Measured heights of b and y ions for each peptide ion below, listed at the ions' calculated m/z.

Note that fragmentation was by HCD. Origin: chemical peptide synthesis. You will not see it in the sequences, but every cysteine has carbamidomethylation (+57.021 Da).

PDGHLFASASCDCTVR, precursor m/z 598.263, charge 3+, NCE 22
175.119; 20 y1
213.087; 5 b2
260.629; 10 b5^2+
268.136; 8 y4^2+
274.187; 11 y2
325.650; 10 y5^2+
334.164; 33 b6^2+
369.682; 56 b7^2+
375.235; 16 y3
405.665; 43 y6^2+
407.167; 12 b4
413.198; 54 b8^2+
448.717; 50 b9^2+
449.181; 73 y7^2+
484.700; 22 y8^2+
492.233; 48 b10^2+
520.251; 40 b5
528.216; 16 y9^2+
535.266; 32 y4
563.734; 17 y10^2+
572.248; 12 b11^2+
629.761; 20 b12^2+
637.269; 14 y11^2+
650.293; 85 y5
667.320; 25 b6
738.357; 33 b7
810.323; 82 y6
825.389; 24 b8
896.426; 42 b9
897.355; 100 y7
968.392; 25 y8
1055.424; 22 y9
1126.462; 14 y10

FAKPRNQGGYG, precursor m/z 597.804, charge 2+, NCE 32
219.113; 6 b2
239.103; 7 y2
296.124; 1 y3
347.208; 2 b3
353.146; 1 y4
421.735; 1 b7^2+
424.704; 1 y8^2+
444.261; 1 b4
450.246; 2 b8^2+
478.757; 7 b9^2+
481.204; 1 y5
488.752; 21 y9^2+
524.270; 6 y10^2+
560.288; 6 b10^2+
600.362; 1 b5
714.405; 1 b6
751.348; 3 y7
842.463; 3 b7
848.401; 100 y8
899.485; 3 b8
956.506; 13 b9
976.496; 14 y9
1047.533; 4 y10

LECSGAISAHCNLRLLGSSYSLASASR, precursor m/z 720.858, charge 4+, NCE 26
175.119; 3 y1
210.614; 1 y4^2+
243.134; 57 b2
246.132; 3 y5^2+
262.151; 2 y2
302.674; 2 y6^2+
333.188; 6 y3
346.190; 2 y7^2+
403.165; 13 b3
420.220; 25 y4
427.722; 1 y8^2+
490.197; 2 b4
491.257; 37 y5
599.303; 1 b16^3+
604.341; 10 y6
618.255; 2 b6
647.321; 2 b18^3+
664.674; 3 y18^3+
676.331; 2 b19^3+
688.353; 3 y19^3+
691.373; 13 y7
717.364; 7 y20^3+
734.399; 2 y14^2+
755.059; 5 y21^3+
759.697; 4 b21^3+
778.738; 3 y22^3+
785.367; 1 b14^2+
790.941; 1 y15^2+
797.745; 18 y23^3+
821.070; 4 b23^3+
826.755; 35 y24^3+
841.909; 1 b15^2+
847.963; 2 y16^2+
854.437; 2 y8
880.099; 100 y25^3+
889.408; 2 b9
898.451; 1 b16^2+
923.113; 16 y26^3+
927.978; 5 y17^2+
941.469; 2 y9
996.508; 6 y18^2+
1013.993; 4 b19^2+
1032.026; 3 y19^2+
1075.542; 10 y20^2+
1085.522; 2 y11
1095.525; 2 b20^2+
1132.084; 3 y21^2+
1139.041; 5 b21^2+
1195.583; 1 b22^2+
1196.114; 3 y23^2+

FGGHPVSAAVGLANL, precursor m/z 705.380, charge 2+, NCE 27
132.102; 4 y1
246.145; 55 y2
317.182; 19 y3
399.178; 13 b4
412.706; 5 b9^2+
430.266; 3 y4
462.240; 9 b10^2+
487.287; 7 y5
490.751; 58 b11^2+
547.293; 40 b12^2+
582.812; 20 b13^2+
586.356; 5 y6
595.299; 11 b6
639.833; 8 b14^2+
657.393; 1 y7
682.331; 5 b7
753.368; 14 b8
824.405; 45 b9
923.473; 62 b10
980.495; 100 b11
1093.579; 42 b12
1164.616; 46 b13
1278.659; 3 b14

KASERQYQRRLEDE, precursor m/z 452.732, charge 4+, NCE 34
148.060; 2 y1
200.139; 1 b2
263.087; 1 y2
383.204; 1 b9^3+
392.130; 1 y3
409.212; 1 y6^2+
416.214; 18 b4
432.222; 1 b7^2+
435.237; 1 b10^3+
464.904; 4 y10^3+
473.241; 3 y7^2+
496.251; 1 b8^2+
507.918; 1 y11^3+
515.946; 1 b12^3+
536.929; 17 y12^3+
554.289; 1 b13^3+
554.773; 1 y8^2+
560.608; 100 y13^3+
618.802; 1 y9^2+

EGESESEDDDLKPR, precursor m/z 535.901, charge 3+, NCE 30
175.119; 10 y1
187.071; 12 b2
257.179; 3 y4^2+
272.172; 22 y2
314.692; 3 y5^2+
372.206; 4 y6^2+
400.267; 6 y3
429.719; 16 y7^2+
494.241; 15 y8^2+
513.351; 8 y4
537.757; 100 y9^2+
602.278; 26 y10^2+
628.378; 4 y5
645.794; 36 y11^2+
710.315; 7 y12^2+
738.826; 6 y13^2+
743.405; 6 y6
858.432; 12 y7
1074.506; 4 y9

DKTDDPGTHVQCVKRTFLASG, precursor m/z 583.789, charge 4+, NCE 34
163.071; 100 y2
173.092; 14 b3^2+
234.108; 5 y3
244.129; 39 b2
288.119; 1 b5^2+
345.177; 12 b3
460.204; 13 b4
484.209; 5 b9^2+
535.284; 2 y14^3+
554.291; 2 y15^3+
575.231; 51 b5
586.642; 28 y16^3+
597.773; 2 b11^2+
624.984; 2 y17^3+
633.835; 2 y11^2+
683.369; 8 y12^2+
724.029; 4 b19^3+
751.410; 4 y7
751.898; 5 y13^2+
802.422; 4 y14^2+
830.933; 4 y15^2+
879.459; 9 y16^2+

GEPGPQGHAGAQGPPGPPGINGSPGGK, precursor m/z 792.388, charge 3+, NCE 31
187.071; 18 b2
204.134; 11 y2
261.156; 9 y3
358.208; 38 y4
442.235; 10 y10^2+
480.220; 16 b11^2+
490.762; 55 y11^2+
502.262; 15 y6
544.249; 9 b12^2+
567.799; 15 y13^2+
616.325; 100 y14^2+
644.836; 12 y15^2+
786.410; 13 y9
883.463; 48 y10
959.433; 20 b11
980.516; 80 y11
1037.537; 22 y12
1087.492; 11 b12
1134.590; 74 y13
1144.513; 14 b13
1231.643; 15 y14
1288.664; 12 y15

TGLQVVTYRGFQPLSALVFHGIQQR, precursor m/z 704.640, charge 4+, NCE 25
159.076; 7 b2
272.160; 16 b3
369.704; 3 y6^2+
400.219; 24 b4
431.236; 1 y3
443.238; 2 y7^2+
489.281; 6 y13^3+
492.772; 1 y8^2+
499.287; 21 b5
509.788; 1 b9^2+
584.833; 1 y10^2+
598.356; 7 b6
601.342; 5 y5
611.833; 1 b11^2+
628.349; 4 y11^2+
652.031; 3 y17^3+
675.862; 5 b12^2+
684.891; 1 y12^2+
699.404; 2 b7
706.385; 15 y18^3+
733.417; 29 y13^2+
738.401; 4 y6
740.068; 47 y19^3+
773.090; 100 y20^3+
780.930; 1 b14^2+
797.447; 3 y14^2+
806.113; 82 y21^3+
848.799; 54 y22^3+
859.965; 1 b16^2+
885.469; 5 y7
886.494; 8 y23^3+
899.492; 2 y16^2+
905.501; 5 y24^3+
916.507; 2 b17^2+
984.537; 2 y8

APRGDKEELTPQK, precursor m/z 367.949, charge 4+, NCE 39
147.113; 21 y1
169.097; 5 b2
186.616; 23 y3^2+
237.140; 5 y4^2+
249.127; 1 b5^2+
275.171; 25 y2
313.174; 9 b6^2+
325.198; 5 b3
372.224; 100 y3
377.696; 24 b7^2+
382.220; 2 b4
422.724; 1 y7^2+
434.233; 5 y11^3+
442.217; 24 b8^2+
473.272; 9 y4
497.247; 45 b5
498.759; 5 b9^2+
625.342; 14 b6
715.398; 1 y6
754.384; 7 b7
883.427; 5 b8

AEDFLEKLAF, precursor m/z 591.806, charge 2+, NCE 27
166.086; 100 y1
201.087; 84 b2
237.123; 39 y2
316.114; 75 b3
350.207; 4 y3
360.718; 1 y6^2+
417.206; 2 b7^2+
434.252; 2 y7^2+
463.182; 19 b4
473.748; 4 b8^2+
478.302; 30 y4
491.766; 1 y8^2+
509.266; 3 b9^2+
576.266; 15 b5
607.345; 61 y5
705.309; 18 b6
720.429; 59 y6
833.404; 16 b7
867.497; 29 y7
946.488; 52 b8
982.524; 68 y8
1017.525; 59 b9
1111.567; 2 y9